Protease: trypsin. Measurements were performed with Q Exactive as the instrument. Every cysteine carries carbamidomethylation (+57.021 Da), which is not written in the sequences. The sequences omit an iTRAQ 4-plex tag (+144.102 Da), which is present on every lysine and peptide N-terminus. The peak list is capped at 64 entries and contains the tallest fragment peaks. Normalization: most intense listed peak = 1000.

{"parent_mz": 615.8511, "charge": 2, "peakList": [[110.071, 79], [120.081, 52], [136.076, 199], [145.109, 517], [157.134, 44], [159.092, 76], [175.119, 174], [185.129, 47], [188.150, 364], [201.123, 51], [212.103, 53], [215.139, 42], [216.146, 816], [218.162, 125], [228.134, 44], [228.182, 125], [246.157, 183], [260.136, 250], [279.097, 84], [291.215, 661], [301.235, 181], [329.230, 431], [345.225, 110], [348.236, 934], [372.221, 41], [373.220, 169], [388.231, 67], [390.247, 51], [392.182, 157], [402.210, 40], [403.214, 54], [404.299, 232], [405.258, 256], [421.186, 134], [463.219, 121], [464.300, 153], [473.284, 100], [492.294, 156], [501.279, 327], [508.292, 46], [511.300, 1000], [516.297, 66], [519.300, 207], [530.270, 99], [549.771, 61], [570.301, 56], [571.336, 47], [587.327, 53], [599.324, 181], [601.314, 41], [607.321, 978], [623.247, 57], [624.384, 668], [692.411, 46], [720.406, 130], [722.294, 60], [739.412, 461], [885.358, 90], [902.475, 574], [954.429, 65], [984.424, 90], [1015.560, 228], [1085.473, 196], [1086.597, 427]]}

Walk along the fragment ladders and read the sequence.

The precursor at m/z 615.8511 with charge 2+ has a neutral mass of 1229.688 Da.

y series | from C-terminus | start H2O + H+ (19.018):
y1 291.215: +272.197 = K(+144.10)
y2 348.236: +57.021 = G
y3 511.300: +163.064 = Y
y4 624.384: +113.084 = L/I
y5 739.412: +115.028 = D
y6 902.475: +163.063 = Y
y7 1015.560: +113.085 = L/I
Between the last y ion and the whole peptide (MH+): 215.13 = A with the terminal +144.10

b series read N-terminus first; origin at a proton (1.007):
b1 216.146: +215.139 = A with the terminal +144.10
b2 329.230: +113.084 = L/I
b3 492.294: +163.064 = Y
b4 607.321: +115.027 = D
b5 720.406: +113.085 = L/I
From: last b ion; to: whole peptide (MH+ - H2O); difference: 492.28 = a gap that this step does not resolve

For the matched peptide, AIYDIYGK, the calculated mass is 1229.690 Da. The ladders do not distinguish L from I.

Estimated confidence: secure, 99%
Fragment matches:
511.300	y3
607.321	b4
348.236	y2
216.146	b1
624.384	y4
291.215	y1
902.475	y6
145.109	cleaved tag
739.412	y5
329.230	b2
188.150	a1
1015.560	y7
136.076	Y immonium
301.235	a2
392.182	IYD internal
492.294	b3
464.300	a3
720.406	b5
279.097	YD internal
692.411	a5